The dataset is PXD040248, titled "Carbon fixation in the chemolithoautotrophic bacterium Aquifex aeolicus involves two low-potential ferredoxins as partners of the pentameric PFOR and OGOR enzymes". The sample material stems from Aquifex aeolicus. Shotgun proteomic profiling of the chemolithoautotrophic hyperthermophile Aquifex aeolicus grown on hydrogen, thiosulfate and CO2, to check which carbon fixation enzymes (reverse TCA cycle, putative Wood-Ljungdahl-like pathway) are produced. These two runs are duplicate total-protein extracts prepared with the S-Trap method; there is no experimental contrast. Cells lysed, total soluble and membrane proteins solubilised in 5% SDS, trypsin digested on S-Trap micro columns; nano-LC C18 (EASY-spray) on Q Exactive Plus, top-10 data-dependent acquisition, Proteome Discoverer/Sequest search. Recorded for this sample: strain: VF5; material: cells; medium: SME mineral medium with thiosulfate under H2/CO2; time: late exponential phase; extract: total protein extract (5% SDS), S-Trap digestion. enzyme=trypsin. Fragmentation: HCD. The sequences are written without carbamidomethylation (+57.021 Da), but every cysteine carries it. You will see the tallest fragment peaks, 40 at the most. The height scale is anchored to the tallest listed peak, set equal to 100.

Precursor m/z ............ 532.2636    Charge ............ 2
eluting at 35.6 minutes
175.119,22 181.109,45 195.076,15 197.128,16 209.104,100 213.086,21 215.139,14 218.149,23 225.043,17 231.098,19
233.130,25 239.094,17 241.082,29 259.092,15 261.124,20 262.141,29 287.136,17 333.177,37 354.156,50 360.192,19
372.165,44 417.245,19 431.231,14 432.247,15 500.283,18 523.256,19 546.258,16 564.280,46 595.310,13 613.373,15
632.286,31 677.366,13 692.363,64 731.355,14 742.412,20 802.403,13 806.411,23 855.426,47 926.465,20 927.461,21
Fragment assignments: 262.14 is y2, 333.18 is y3, 432.25 is y4, 595.31 is y5, 692.36 is y6, 855.43 is y7, 926.47 is y8, 209.10 is b2, 372.17 is b3, 632.29 is b5, 731.36 is b6, 354.16 is b3-H2O, 181.11 is a2, 523.26 is prec-H2O(2+), 233.13 is internal YP-CO, 261.12 is internal YP, 360.19 is internal PYV, 431.23 is internal PYVA, 546.26 is internal PYVAD, 927.46 is y8 13C
Proposed peptide: HAYPYVADK
Confidence: 99%
Mods: none | Molecular formula: C50H70N12O14 | Calculated monoisotopic mass: 1062.5134 Da | Intensity explained: 62% | Bond coverage: 7 of 8 | Protein: 1,4-dihydroxy-6-naphtoate synthase (mqnD, O66654) | Position in protein: 59-67 | Measured neutral mass: 1062.513 Da